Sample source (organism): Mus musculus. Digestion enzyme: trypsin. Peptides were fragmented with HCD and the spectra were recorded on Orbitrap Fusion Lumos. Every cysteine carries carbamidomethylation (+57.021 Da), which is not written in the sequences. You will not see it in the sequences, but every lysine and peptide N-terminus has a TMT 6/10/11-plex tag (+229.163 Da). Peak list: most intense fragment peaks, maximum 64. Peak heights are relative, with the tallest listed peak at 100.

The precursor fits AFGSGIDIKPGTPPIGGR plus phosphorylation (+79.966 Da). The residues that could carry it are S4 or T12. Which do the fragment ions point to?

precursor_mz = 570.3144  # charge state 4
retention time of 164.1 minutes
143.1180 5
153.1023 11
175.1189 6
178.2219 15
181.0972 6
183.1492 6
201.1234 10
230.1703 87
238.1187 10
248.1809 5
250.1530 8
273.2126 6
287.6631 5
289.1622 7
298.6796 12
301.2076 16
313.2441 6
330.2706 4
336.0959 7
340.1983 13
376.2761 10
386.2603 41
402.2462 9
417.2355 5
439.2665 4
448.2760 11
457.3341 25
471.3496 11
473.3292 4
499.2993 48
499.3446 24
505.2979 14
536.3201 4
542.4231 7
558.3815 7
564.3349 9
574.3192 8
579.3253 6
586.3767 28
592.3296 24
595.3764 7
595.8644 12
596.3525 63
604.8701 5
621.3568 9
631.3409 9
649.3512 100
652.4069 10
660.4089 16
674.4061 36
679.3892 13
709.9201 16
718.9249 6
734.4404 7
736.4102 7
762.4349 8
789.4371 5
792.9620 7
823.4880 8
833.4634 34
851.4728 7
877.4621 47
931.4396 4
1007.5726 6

b5+ at 649.3512, b9++ at 674.4061 and b7+ at 877.4621 will fit T12 but will not fit S4. T12 is the modified position, so the peptide reads AFGSGIDIKPGT(+79.97)PPIGGR.

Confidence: confident, 99%
Fragment matches:
* 175.1189 = y1+
* 230.1703 = cleaved tag
* 250.1530 = y5++
* 273.2126 = a1+
* 289.1622 = y3+
* 298.6796 = y6++
* 301.2076 = b1+
* 336.0959 = int PGT(+79.97)
* 340.1983 = y7-H3PO4++
* 402.2462 = y4+
* 417.2355 = y9-H3PO4++
* 448.2760 = b2+
* 471.3496 = int IK
* 499.2993 = y5+
* 505.2979 = b3+
* 564.3349 = a4+
* 574.3192 = b4-H2O+
* 579.3253 = y6-NH3+
* 586.3767 = int DIK
* 592.3296 = b4+
* 595.8644 = y10-H3PO4++
* 596.3525 = y6+
* 621.3568 = a5+
* 631.3409 = b5-H2O+
* 649.3512 = b5+
* 652.4069 = y11-H3PO4++
* 674.4061 = b9++
* 679.3892 = y7-H3PO4+
* 709.9201 = y12-H3PO4++
* 734.4404 = a6+
* 736.4102 = y8-H3PO4+
* 762.4349 = b6+
* 792.9620 = b12-H3PO4++
* 833.4634 = y9-H3PO4+
* 877.4621 = b7+
* 931.4396 = y9+